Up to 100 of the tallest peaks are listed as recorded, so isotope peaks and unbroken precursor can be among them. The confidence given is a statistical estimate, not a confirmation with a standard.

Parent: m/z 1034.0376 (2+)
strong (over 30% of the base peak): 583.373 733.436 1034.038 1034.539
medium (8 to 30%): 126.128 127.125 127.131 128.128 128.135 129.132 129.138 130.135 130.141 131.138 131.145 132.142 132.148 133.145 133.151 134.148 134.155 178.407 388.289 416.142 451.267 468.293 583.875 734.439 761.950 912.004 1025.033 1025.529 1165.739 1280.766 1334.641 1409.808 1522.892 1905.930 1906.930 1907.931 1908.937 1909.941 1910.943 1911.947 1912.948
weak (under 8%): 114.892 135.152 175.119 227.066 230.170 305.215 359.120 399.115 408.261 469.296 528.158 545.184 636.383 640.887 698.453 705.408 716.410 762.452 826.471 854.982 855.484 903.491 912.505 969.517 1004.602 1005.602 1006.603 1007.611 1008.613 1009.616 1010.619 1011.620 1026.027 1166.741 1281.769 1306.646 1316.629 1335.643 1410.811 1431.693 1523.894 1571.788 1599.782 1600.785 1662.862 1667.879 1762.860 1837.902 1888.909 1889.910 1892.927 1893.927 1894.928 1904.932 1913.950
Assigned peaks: y(1) +R = 175.12, y(4) +PPV = 468.29, y(6) +PA = 636.38, y(7) +P = 733.44, y(8) +K(+304.21) = 1165.74, y(8) 2+ = 583.37, y(9) +D = 1280.77, y(9) 2+ = 640.89, y(10) +E = 1409.81, y(10) 2+ = 705.41, y(11) +L = 1522.89, y(11) 2+ = 761.95, y(12) 2+ +E = 826.47, y(13) 2+ +G = 854.98, y(14) 2+ +N = 912.00, y(15) 2+ +D = 969.52, b(3) +(+42.01)-SDN = 359.12, b(4) +G = 416.14, b(5) +E = 545.18, b(9) = 1334.64, b(10) +P = 1431.69, b(12) +PA = 1599.78, y(4)-NH3 = 451.27, y(7)-NH3 = 716.41, y(14)-NH3 2+ = 903.49, b(2)-H2O = 227.07, b(4)-NH3 = 399.12, b(5)-NH3 = 528.16, b(9)-H2O = 1316.63, a(9) = 1306.65, a(12) = 1571.79, parent-H2O 2+ = 1025.03, parent-NH3 2+ = 1025.53, parent 2+ = 1034.04, internal K(+304.21)PPA = 698.45, cleaved tag = 305.22, reporter ion = 126.13, reporter ion = 127.13, reporter ion = 127.13, reporter ion = 128.13, reporter ion = 128.14, reporter ion = 129.13, reporter ion = 129.14, reporter ion = 130.14, reporter ion = 130.14, reporter ion = 131.14, reporter ion = 131.15, reporter ion = 132.14, reporter ion = 132.15, reporter ion = 133.15, reporter ion = 133.15, reporter ion = 134.15, reporter ion = 134.16, reporter ion = 135.15, y(4) M+1 = 469.30, y(8) 2+ M+1 = 583.88, y(7) M+1 = 734.44, y(11) 2+ M+1 = 762.45, y(13) 2+ M+1 = 855.48, y(14) 2+ M+1 = 912.51, parent-NH3 2+ M+1 = 1026.03, parent 2+ M+1 = 1034.54, y(8) M+1 = 1166.74, y(9) M+1 = 1281.77, b(9) M+1 = 1335.64, y(10) M+1 = 1410.81, y(11) M+1 = 1523.89, b(12) M+1 = 1600.79
Interpretation: (+42.01)-SDNGELEDK(+304.21)PPAPPVR - 99%
Molecular formula: C83[13C]7H144N22[15N]2O31; Calculated monoisotopic mass: 2066.0605 Da; Precursor mass error: +0.1 ppm; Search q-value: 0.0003; Species: Homo sapiens; Order not fixed by the main ion series: P11-A12, P13-V15

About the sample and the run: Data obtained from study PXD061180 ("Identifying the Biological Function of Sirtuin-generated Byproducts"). organism=Homo sapiens. The sample: strain: HCT116; material: cell lysate; extract: soluble fraction after 48-58 °C heat gradient; multiplexed treatments: water control, O-acetyl-ADP-ribose, ADP-ribose, nicotinamide, NAD, AMP (1 mM each). enzyme=trypsin. MS/MS on Orbitrap Fusion Lumos, fragmentation by HCD.